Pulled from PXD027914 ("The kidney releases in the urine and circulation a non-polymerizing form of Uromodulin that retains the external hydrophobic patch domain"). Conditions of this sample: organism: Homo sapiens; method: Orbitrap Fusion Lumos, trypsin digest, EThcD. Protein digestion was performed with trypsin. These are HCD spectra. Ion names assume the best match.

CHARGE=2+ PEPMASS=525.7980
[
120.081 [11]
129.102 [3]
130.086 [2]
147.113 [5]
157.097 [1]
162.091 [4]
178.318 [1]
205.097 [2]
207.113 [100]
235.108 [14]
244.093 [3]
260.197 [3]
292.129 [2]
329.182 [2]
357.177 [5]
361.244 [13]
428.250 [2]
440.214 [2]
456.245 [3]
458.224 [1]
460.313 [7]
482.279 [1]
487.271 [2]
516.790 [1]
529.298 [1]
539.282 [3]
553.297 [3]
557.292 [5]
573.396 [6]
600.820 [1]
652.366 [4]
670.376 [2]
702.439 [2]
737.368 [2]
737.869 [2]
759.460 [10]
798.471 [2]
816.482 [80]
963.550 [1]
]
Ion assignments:
| m/z | ion |
|---|---|
| 120.081 | Imm-F |
| 129.102 | y1-H2O+ |
| 130.086 | y1-NH3+ |
| 147.113 | y1+ |
| 205.097 | internal FG |
| 207.113 | a2+ |
| 235.108 | b2+ |
| 244.093 | internal GGE |
| 260.197 | y2+ |
| 292.129 | b3+ |
| 357.177 | internal GGEI |
| 361.244 | y3+ |
| 460.313 | y4+ |
| 482.279 | y9++ |
| 516.790 | precursor-H2O++ |
| 573.396 | y5+ |
| 702.439 | y6+ |
| 759.460 | y7+ |
| 798.471 | y8-H2O+ |
| 816.482 | y8+ |
| 963.550 | y9+ |
Interpretation: SFGGEIVTLK (moderate); alternatively SFGGEIVTIK (very weak)
Neutral mass: 1049.581 Da